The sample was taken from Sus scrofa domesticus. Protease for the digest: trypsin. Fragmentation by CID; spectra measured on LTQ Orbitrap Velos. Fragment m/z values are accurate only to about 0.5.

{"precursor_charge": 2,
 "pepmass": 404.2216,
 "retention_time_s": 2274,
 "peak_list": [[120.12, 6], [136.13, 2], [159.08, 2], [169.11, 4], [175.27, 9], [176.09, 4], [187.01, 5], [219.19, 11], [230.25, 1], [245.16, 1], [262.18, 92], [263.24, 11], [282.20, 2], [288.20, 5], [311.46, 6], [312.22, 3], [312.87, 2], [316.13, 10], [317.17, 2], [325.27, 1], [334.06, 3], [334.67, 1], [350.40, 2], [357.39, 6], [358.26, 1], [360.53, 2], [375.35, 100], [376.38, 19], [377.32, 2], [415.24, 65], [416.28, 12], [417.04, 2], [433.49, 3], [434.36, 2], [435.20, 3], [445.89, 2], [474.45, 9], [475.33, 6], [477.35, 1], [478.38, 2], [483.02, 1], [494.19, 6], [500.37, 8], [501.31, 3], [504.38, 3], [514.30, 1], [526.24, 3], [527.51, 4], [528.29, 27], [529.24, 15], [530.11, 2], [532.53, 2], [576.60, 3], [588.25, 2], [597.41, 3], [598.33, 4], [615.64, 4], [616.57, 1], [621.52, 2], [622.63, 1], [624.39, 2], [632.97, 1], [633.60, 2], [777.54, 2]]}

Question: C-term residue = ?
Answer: Arginine, written R.

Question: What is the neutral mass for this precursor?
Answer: The m/z less the proton mass (1.00728), all multiplied by 2, is 806.429 Da.

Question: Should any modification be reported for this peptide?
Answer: None to report.

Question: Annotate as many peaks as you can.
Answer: {"y1+": 175.27, "y2+": 262.18, "y3+": 375.35, "y4+": 474.45, "y5++": 311.46, "b4+": 433.49, "y3-H2O+": 357.39, "b2-H2O+": 169.11, "b3-H2O+": 316.13, "b4-H2O+": 415.24, "b5-H2O+": 528.29, "a2+": 159.08, "immonium F": 120.12, "y3+ isotope": 376.38, "b4-H2O+ isotope": 416.28}

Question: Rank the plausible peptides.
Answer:
#1 EGFVLSR [0.99]

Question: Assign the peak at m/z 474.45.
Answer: The identity of the m/z 474.45 peak is y4+: the last 4 residues (VLSR), charge 1+.

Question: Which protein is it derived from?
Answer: Fibronectin type-II domain-containing protein (A0A8W4FFK4), residues 96 to 102.

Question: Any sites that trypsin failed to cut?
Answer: There are none.